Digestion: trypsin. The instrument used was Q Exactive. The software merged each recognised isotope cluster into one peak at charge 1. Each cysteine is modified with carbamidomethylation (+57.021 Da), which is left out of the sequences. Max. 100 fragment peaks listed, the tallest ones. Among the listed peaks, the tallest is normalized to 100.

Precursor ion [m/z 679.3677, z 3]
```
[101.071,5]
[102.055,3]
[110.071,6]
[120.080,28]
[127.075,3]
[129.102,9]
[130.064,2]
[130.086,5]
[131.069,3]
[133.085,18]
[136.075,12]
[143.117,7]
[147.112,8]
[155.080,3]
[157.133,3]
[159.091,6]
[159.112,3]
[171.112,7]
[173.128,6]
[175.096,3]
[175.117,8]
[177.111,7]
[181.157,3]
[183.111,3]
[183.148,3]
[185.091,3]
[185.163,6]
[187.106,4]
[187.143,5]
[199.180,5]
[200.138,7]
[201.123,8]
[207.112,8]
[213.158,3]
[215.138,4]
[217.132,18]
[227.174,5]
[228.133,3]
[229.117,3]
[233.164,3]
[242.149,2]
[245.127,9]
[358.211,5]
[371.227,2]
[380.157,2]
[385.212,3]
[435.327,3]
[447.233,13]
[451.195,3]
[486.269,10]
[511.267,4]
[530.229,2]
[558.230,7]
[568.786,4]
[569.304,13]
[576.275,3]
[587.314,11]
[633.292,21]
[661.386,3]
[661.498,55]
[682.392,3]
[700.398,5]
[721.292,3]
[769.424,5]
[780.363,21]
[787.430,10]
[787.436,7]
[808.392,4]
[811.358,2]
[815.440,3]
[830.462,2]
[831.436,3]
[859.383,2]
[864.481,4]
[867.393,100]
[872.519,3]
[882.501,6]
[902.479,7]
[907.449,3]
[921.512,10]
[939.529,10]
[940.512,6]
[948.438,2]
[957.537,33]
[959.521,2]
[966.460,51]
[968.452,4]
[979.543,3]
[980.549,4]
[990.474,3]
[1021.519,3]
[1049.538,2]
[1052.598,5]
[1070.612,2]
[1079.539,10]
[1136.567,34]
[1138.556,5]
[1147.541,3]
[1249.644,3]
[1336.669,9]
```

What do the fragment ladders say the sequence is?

For the precursor at m/z 679.3677 in charge state 3+, the neutral mass is 2035.081 Da.

With water plus a proton (19.018) as the starting point, the y ladder from the C-terminus reads:
y1 147.112: +128.094 = K
y3 447.233: +300.121 = a gap that could be H + Y, or N + W
y4 576.275: +129.042 = E
y5 633.292: +57.017 = G
y6 780.363: +147.071 = F
y7 867.393: +87.030 = S
y8 966.460: +99.067 = V
y9 1079.539: +113.079 = L/I
y10 1136.567: +57.028 = G
y11 1249.644: +113.077 = L/I
y12 1336.669: +87.025 = S
Last y ion to whole peptide (MH+): 699.42 = a stretch that the mass alone does not identify

b ladder (N-terminus first), start = proton (1.007):
b2 245.127: +244.120 = a gap that could be F + P, or L/I + M
b3 358.211: +113.084 = L/I
b4 486.269: +128.058 = Q
b5 587.314: +101.045 = T
b6 700.398: +113.084 = L/I
b7 787.436: +87.038 = S
b9 957.537: +170.101 = a gap that could be A + V, or G + L/I
b10 1070.612: +113.075 = L/I

That gives (244.120 Da)LQTLSLGLVSFGE(300.121 Da)K; these steps do not settle the rest. I and L are not distinguished.

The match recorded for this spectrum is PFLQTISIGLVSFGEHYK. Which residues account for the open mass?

PF accounts for the 244.120 gap (calc. 244.121).
HY accounts for the 300.121 gap (calc. 300.122).
Peptide mass: 2035.078 Da (calculated).

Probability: 99%
Labelled peaks: 101.071 imm(Q), 102.055 imm(E), 110.071 imm(H), 120.080 imm(F), 129.102 y1-H2O, 130.086 y1-NH3, 136.075 imm(Y), 143.117 int. IG-CO, 147.112 y1, 159.112 int. VS-CO, 171.112 int. IG, 173.128 int. IS-CO, 183.111 int. IS-H2O, 185.163 int. LV-CO, 187.106 int. VS, 187.143 int. TI-CO, 201.123 int. IS, 213.158 int. LV, 215.138 int. TI, 217.132 a2, 242.149 int. LQ, 245.127 b2, 358.211 b3, 371.227 int. ISIG, 447.233 y3, 486.269 b4, 568.786 y10++, 569.304 b5-H2O, 576.275 y4, 587.314 b5, 633.292 y5, 682.392 b6-H2O, 700.398 b6, 769.424 b7-H2O, 780.363 y6, 787.436 b7, 867.393 y7, 882.501 b8-H2O, 939.529 b9-H2O, 940.512 b9-NH3, 957.537 b9, 966.460 y8, 1052.598 b10-H2O, 1070.612 b10, 1079.539 y9, 1136.567 y10, 1249.644 y11, 1336.669 y12